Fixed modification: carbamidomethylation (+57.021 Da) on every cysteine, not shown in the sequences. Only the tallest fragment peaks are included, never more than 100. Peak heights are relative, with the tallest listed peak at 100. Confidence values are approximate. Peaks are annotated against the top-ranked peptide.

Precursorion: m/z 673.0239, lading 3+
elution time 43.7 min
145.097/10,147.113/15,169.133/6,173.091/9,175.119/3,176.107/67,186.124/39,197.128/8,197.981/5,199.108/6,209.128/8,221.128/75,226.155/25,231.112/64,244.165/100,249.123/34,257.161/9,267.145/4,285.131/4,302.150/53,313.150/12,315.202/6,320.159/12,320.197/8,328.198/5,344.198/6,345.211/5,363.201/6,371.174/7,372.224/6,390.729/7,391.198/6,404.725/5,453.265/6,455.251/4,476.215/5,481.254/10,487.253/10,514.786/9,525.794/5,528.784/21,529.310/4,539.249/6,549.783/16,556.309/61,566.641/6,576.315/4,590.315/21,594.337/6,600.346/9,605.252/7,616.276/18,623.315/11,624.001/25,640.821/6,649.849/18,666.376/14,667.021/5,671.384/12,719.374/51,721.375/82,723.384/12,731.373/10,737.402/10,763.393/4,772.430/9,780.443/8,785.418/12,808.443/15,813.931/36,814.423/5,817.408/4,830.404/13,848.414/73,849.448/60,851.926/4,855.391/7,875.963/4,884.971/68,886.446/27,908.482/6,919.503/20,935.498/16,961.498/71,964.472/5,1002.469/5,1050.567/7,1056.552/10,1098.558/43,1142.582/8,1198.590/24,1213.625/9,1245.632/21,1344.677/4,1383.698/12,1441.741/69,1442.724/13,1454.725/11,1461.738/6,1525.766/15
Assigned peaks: 147.11 [y1 +K]; 244.17 [y2 +P]; 315.20 [y3 +A]; 372.22 [y4 +G]; 556.31 [y6 +PS]; 719.37 [y7 +Y]; 848.41 [y8 +E]; 961.50 [y9 +I]; 481.25 [y9(2+)]; 1098.56 [y10 +H]; 549.78 [y10(2+)]; 1245.63 [y11 +F]; 623.32 [y11(2+)]; 1344.68 [y12 +V]; 1441.74 [y13 +P]; 721.38 [y13(2+)]; 785.42 [y14(2+) +K]; 813.93 [y15(2+) +G]; 849.45 [y16(2+) +A]; 566.64 [y16(3+)]; 884.97 [y17(2+) +A]; 590.32 [y17(3+)]; 935.50 [y18(2+) +T]; 624.00 [y18(3+)]; 249.12 [b2 +FT]; 320.16 [b3 +A]; 391.20 [b4 +A]; 576.32 [b6 +GK]; 772.43 [b8 +PV]; 919.50 [b9 +F]; 1056.55 [b10 +H]; 528.78 [b10(2+)]; 649.85 [b12(2+) +IE]; 1461.74 [b13 +Y]; 731.37 [b13(2+)]; 851.93 [b16(2+) +PSG]; 226.16 [y2-18]; 830.40 [y8-18]; 875.96 [y17-18(2+)]; 231.11 [b2-18]; 302.15 [b3-18]; 814.42 [b15-18(2+)]; 221.13 [a2]; 363.20 [a4]; 667.02 [precursor-18(3+)]; 145.10 [internal TA-28]; 169.13 [internal PV-28]; 173.09 [internal TA]; 186.12 [internal GK]; 197.13 [internal PV]; 257.16 [internal AGK]; 313.15 [internal PSGA]; 328.20 [internal AAGK]; 344.20 [internal PVF]; 594.34 [internal PVFHI]; 723.38 [internal PVFHIE]
Peptide matches:
* FTAAGKPVFHIEYPSGAPK (0.99)
Elemental formula: C96H141N23O25
Monoisotopic mass: 2016.0469 Da
Precursor error: +1.5 ppm
Share of listed intensity explained: 76%
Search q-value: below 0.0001
Source protein: alpha-galactosidase (SMACR_08771, A0A8S8ZFF5)
Protein's organism: Sordaria macrospora
Order not shown by the fragments: P14-S15

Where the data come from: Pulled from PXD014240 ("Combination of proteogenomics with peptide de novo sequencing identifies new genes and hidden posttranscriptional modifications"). Sample: Sordaria macrospora. Experimental condition: strain: R19027 (wild type); genotype: wild type; genome: PRJNA391581; material: mycelium; time: 7 days; medium: BMM liquid medium; method: trypsin digestion, pH 8. For digestion, trypsin was used.